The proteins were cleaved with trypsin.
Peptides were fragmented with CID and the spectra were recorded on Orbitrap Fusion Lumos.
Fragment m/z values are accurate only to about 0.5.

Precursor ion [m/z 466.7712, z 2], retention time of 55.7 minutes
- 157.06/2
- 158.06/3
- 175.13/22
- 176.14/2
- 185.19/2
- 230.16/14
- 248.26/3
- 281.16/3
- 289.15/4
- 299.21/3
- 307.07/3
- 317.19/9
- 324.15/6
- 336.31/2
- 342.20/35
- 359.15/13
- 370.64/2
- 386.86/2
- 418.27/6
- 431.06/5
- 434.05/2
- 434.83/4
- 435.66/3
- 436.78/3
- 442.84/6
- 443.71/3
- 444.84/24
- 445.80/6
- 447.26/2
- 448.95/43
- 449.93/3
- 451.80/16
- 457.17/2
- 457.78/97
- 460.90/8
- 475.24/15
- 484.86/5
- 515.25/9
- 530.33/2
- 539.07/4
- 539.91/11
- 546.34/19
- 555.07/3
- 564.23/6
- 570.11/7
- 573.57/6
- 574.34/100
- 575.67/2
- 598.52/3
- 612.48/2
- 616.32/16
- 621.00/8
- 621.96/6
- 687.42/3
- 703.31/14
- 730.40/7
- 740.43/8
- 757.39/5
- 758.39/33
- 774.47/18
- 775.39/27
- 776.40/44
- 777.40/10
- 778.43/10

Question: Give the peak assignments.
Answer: 574.34 = b4, 457.78 = precursor-18^2+, 758.39 = b6, 175.13 = y1, 546.34 = a4, 616.32 = y6, 475.24 = b3, 359.15 = y3, 515.25 = y5, 317.19 = b1, 740.43 = b6-18, 730.40 = a6, 418.27 = b2, 289.15 = a1, 158.06 = y1-17, 447.26 = a3, 157.06 = y1-18

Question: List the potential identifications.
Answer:
1) [+229.1629]-STGVPSR: almost certain

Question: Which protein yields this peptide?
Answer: Polypyrimidine tract-binding protein 1 (Ptbp1, Q00438), residues 52 to 58; the same sequence is also encoded elsewhere (other genes: 1).

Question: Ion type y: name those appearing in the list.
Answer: y1, y3, y5 and y6.

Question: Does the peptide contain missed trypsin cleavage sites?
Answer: Missed sites: 0.